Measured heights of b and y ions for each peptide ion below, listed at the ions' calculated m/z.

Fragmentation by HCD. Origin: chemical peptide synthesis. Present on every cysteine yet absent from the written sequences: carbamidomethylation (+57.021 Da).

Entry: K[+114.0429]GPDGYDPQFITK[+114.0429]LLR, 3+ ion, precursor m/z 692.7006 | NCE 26
615.372: 100 [y9(2+)]
847.358: 88 [b7]
744.473: 74 [y5]
857.557: 54 [y6]
1004.625: 44 [y7]
888.968: 38 [y14(2+)]
610.273: 35 [b10(2+)]
536.738: 27 [b9(2+)]
1072.469: 23 [b9]
502.816: 19 [y7(2+)]
175.119: 17 [y1]
300.167: 17 [b2]
643.425: 14 [y4]
1219.538: 13 [b10]
917.478: 12 [y15(2+)]
288.203: 11 [y2]
732.331: 11 [b6]
840.441: 11 [y13(2+)]
951.491: 11 [b15(2+)]
372.740: 10 [y5(2+)]
512.246: 10 [b4]
429.282: 9 [y6(2+)]
666.815: 9 [b11(2+)]
838.407: 9 [b13(2+)]
401.287: 8 [y3]
1229.736: 7 [y9]
782.928: 6 [y12(2+)]
894.949: 6 [b14(2+)]
569.268: 5 [b5]
672.885: 5 [y10(2+)]
717.338: 5 [b12(2+)]
1132.684: 4 [y8]
1332.622: 4 [b11]
397.219: 3 [b3]

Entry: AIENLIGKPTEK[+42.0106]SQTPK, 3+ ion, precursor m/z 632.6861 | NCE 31
1057.552: 100 [y9]
678.380: 69 [y12(2+)]
621.838: 55 [y11(2+)]
856.465: 52 [y15(2+)]
529.280: 39 [y9(2+)]
791.944: 36 [y14(2+)]
185.128: 34 [b2]
244.166: 23 [y2]
1242.669: 20 [y11]
734.922: 17 [y13(2+)]
593.327: 14 [y10(2+)]
541.298: 12 [b5]
428.214: 11 [b4]
730.409: 10 [y6]
560.304: 9 [y5]
960.500: 9 [y8]
859.452: 7 [y7]
314.171: 6 [b3]
345.213: 5 [y3]
1185.647: 3 [y10]
1355.753: 3 [y12]
147.113: 1 [y1]

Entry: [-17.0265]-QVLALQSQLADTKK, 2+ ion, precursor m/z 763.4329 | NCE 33
324.192: 100 [b3]
395.229: 80 [b4]
890.494: 47 [y8]
1018.553: 25 [y9]
1131.637: 19 [y10]
376.255: 18 [y3]
508.313: 16 [b5]
562.320: 15 [y5]
675.404: 13 [y6]
491.282: 11 [y4]
275.208: 9 [y2]
566.322: 9 [y10(2+)]
601.841: 8 [y11(2+)]
147.113: 7 [y1]
803.462: 7 [y7]
658.383: 5 [y12(2+)]
723.404: 4 [b7]
509.780: 3 [y9(2+)]
636.372: 2 [b6]
964.546: 2 [b9]

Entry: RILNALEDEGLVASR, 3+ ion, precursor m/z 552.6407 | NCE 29
432.257: 100 [y4]
568.357: 92 [b5]
333.188: 80 [y3]
602.362: 69 [y6]
681.441: 37 [b6]
846.432: 25 [y8]
497.319: 23 [b4]
262.151: 21 [y2]
1111.574: 21 [b10]
975.474: 20 [y9]
545.341: 19 [y5]
810.483: 17 [b7]
284.682: 15 [b5(2+)]
925.510: 15 [b8]
731.405: 14 [y7]
175.119: 11 [y1]
341.224: 11 [b6(2+)]
383.277: 8 [b3]
556.291: 6 [b10(2+)]
1224.658: 6 [b11]
216.632: 5 [y4(2+)]
405.745: 5 [b7(2+)]
249.163: 4 [b4(2+)]
270.192: 4 [b2]
463.259: 4 [b8(2+)]
527.780: 4 [b9(2+)]
1054.553: 3 [b9]
273.174: 2 [y5(2+)]

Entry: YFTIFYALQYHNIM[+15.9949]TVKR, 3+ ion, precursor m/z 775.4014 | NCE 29
900.467: 100 [y14(2+)]
1007.533: 71 [y16(2+)]
826.932: 48 [y13(2+)]
311.139: 38 [b2]
745.401: 32 [y12(2+)]
957.009: 29 [y15(2+)]
412.187: 28 [b3]
709.882: 17 [y11(2+)]
175.119: 15 [y1]
1014.551: 14 [y8]
1177.615: 14 [y9]
1081.067: 11 [y17(2+)]
653.340: 9 [y10(2+)]
589.311: 6 [y9(2+)]
877.492: 6 [y7]
1305.673: 6 [y10]
650.365: 5 [y5]
303.214: 3 [y2]
507.779: 3 [y8(2+)]
525.271: 3 [b4]
672.339: 3 [b5]
763.449: 3 [y6]

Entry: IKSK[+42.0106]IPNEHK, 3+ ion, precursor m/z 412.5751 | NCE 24
624.310: 100 [y5]
561.817: 47 [y9(2+)]
499.324: 44 [b4]
312.659: 32 [y5(2+)]
497.769: 31 [y8(2+)]
250.166: 12 [b4(2+)]
612.408: 11 [b5]
737.394: 10 [y6]
527.257: 9 [y4]
413.214: 8 [y3]
284.172: 7 [y2]
242.186: 6 [b2]
147.113: 5 [y1]
306.708: 4 [b5(2+)]
369.201: 3 [y6(2+)]
454.253: 1 [y7(2+)]

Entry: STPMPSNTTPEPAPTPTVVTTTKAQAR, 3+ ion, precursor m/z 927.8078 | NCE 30
933.010: 100 [y18(2+)]
819.962: 72 [y16(2+)]
636.867: 50 [y12(2+)]
735.917: 46 [y14(2+)]
876.490: 34 [y8]
1272.727: 32 [y12]
975.558: 27 [y9]
1183.122: 26 [y23(2+)]
983.534: 23 [y19(2+)]
1470.828: 19 [y14]
775.442: 13 [y7]
445.252: 10 [y4]
674.394: 10 [y6]
286.140: 8 [b3]
1074.627: 7 [y10]
573.347: 6 [y5]
1638.917: 6 [y16]
417.180: 5 [b4]
488.283: 5 [y9(2+)]
771.436: 5 [y15(2+)]
917.403: 5 [b9]
189.087: 4 [b2]
438.749: 4 [y8(2+)]
537.817: 4 [y10(2+)]
884.484: 4 [y17(2+)]
1034.058: 4 [y20(2+)]
1373.775: 4 [y13]
175.119: 3 [y1]
246.156: 3 [y2]
374.215: 3 [y3]
687.391: 3 [y13(2+)]
1134.595: 3 [y22(2+)]
1297.168: 3 [y25(2+)]
1311.589: 3 [b13]
588.341: 2 [y11(2+)]
816.356: 2 [b8]
1091.079: 2 [y21(2+)]
1143.499: 2 [b11]
1248.642: 2 [y24(2+)]
1865.013: 2 [y18]
388.225: 1 [y7(2+)]